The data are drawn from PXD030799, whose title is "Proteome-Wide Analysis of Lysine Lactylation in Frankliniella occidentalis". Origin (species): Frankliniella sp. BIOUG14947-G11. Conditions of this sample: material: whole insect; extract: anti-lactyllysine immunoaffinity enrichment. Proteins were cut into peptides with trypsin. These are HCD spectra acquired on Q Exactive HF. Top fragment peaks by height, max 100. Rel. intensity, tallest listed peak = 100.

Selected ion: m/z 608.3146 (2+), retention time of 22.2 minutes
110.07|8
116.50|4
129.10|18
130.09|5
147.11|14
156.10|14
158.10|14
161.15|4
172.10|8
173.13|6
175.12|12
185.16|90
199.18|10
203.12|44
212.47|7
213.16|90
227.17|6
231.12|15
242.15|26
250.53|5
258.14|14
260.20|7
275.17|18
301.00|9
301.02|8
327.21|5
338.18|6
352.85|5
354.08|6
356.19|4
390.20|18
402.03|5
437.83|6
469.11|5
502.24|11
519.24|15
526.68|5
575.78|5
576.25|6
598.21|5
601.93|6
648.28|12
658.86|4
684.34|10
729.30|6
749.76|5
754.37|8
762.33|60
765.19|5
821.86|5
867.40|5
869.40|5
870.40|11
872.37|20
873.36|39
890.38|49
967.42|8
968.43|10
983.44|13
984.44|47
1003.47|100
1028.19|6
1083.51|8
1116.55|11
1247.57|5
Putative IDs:
- VLIQNEEDQK, probability 99%
Formula: C51H86N14O20
Calculated monoisotopic mass: 1214.6143 Da
Mass error: +0.3 ppm
Matched intensity: 62%
Cleavages seen: 9 of 9
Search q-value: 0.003
Measured neutral mass: 1214.615 Da
Stretches of unproven order: none
Labelled peaks:
- 147.11: y_1
- 275.17: y_2
- 390.20: y_3
- 519.24: y_4
- 648.28: y_5
- 762.33: y_6
- 890.38: y_7
- 1003.47: y_8
- 502.24: y_8(2+)
- 1116.55: y_9
- 213.16: b_2
- 129.10: y_1-H2O
- 130.09: y_1-NH3
- 258.14: y_2-NH3
- 872.37: y_7-H2O
- 873.36: y_7-NH3
- 185.16: a_2
- 199.18: int(LI-CO)
- 227.17: int(LI)
- 242.15: int(IQ)
- 356.19: int(IQN)